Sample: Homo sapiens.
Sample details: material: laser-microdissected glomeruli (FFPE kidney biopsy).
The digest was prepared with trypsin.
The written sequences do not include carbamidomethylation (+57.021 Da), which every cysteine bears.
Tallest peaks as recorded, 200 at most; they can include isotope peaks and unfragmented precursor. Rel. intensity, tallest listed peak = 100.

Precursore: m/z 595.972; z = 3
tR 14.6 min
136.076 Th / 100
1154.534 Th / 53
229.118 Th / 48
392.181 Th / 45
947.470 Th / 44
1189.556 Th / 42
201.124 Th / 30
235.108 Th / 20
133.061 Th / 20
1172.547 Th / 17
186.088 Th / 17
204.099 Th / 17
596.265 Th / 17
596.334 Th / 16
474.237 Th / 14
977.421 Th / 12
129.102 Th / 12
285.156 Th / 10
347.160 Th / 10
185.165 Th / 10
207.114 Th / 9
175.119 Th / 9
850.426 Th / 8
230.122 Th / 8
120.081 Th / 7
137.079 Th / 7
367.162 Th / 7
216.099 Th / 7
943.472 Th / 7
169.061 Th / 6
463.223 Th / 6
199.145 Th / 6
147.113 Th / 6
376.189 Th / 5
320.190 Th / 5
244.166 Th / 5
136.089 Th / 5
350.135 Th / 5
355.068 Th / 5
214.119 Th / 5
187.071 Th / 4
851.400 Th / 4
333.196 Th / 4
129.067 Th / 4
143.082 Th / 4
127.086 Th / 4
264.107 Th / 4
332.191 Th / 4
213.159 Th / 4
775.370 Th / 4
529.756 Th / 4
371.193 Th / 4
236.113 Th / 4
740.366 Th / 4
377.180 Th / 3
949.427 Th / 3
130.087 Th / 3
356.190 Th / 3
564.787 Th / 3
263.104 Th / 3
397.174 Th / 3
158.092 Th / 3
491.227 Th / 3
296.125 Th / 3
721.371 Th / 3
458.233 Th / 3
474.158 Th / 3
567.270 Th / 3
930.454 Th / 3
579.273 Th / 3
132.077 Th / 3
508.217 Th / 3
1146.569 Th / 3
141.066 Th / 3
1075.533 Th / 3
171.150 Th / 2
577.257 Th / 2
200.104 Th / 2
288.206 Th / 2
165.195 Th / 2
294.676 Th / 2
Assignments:
* 175.119 = y1+ +R
* 458.233 = y4+ +GPE
* 377.180 = y7++ +ASH
* 850.426 = y8+ +P
* 947.470 = y9+ +P
* 474.237 = y9++
* 1075.533 = y10+ +Q
* 1146.569 = y11+ +A
* 186.088 = b2+ +GQ
* 285.156 = b3+ +V
* 356.190 = b4+ +A
* 930.454 = y9-NH3+
* 529.756 = y10-NH3++
* 564.787 = y11-H2O++
* 169.061 = b2-NH3+
* 158.092 = a2+
Best candidate: GQVAAAAAAQPPASHGPER
Est. probability: 0.99
Alternative assignments: -
Mods: none
Monoisotopic mass: 1784.8918 Da
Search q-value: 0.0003
Protein: BAG family molecular chaperone regulator 3 (BAG3, O95817)
Position in protein: 152-170
Species: Homo sapiens
Measured neutral mass: 1784.894 Da
Cleavage: one end was not made by the enzyme
Order taken from the database: G1-Q2, A13-H15, G16-E18